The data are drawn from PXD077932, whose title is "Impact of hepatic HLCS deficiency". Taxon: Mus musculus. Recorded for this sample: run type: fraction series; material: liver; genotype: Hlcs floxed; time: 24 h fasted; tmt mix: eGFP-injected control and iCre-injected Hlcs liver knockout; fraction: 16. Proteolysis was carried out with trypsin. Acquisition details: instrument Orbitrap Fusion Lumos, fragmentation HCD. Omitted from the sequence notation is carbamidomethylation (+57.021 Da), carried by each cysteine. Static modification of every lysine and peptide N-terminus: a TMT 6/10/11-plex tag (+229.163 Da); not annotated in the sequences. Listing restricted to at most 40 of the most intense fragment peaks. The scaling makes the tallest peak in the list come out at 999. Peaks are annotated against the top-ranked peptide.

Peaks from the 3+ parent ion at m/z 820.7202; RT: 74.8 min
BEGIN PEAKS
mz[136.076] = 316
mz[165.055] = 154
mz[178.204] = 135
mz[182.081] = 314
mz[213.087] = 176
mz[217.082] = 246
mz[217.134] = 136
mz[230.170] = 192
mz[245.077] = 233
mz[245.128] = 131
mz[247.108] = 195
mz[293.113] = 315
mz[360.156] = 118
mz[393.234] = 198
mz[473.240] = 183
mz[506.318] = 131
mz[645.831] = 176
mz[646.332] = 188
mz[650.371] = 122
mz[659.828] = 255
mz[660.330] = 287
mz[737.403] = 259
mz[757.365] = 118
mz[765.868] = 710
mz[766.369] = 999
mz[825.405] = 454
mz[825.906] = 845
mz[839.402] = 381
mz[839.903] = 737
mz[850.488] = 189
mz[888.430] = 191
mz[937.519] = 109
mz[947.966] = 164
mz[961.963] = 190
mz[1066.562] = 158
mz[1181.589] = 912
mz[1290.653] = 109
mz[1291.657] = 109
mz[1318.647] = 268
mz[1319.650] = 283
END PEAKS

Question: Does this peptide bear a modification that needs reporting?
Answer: No, none to report.

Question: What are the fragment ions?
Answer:
136.076 Imm-Y
182.081 y_1
213.087 PD internal
217.082 SE internal
217.134 FP-CO internal
230.170 tag ion
245.077 ED internal
245.128 FP internal
293.113 y_2-H2O
360.156 PDF internal
393.234 b_1
473.240 PFLD internal
506.318 b_2
650.371 b_4
659.828 b_10 2+
660.330 b_10 2+ 13C
737.403 b_5
765.868 b_12 2+
766.369 b_12 2+ 13C
839.402 b_13 2+
839.903 b_13 2+ 13C
850.488 b_6
937.519 b_7
1066.562 b_8
1181.589 b_9
1290.653 a_10
1291.657 a_10 13C
1318.647 b_10
1319.650 b_10 13C

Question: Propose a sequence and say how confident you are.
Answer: YIGSSISEDHPDFPFLDEY - 0.99

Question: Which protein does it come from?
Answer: Akr1c20 protein (Akr1c20, Q8VC77), residues 305 to 323.

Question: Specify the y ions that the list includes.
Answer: y1.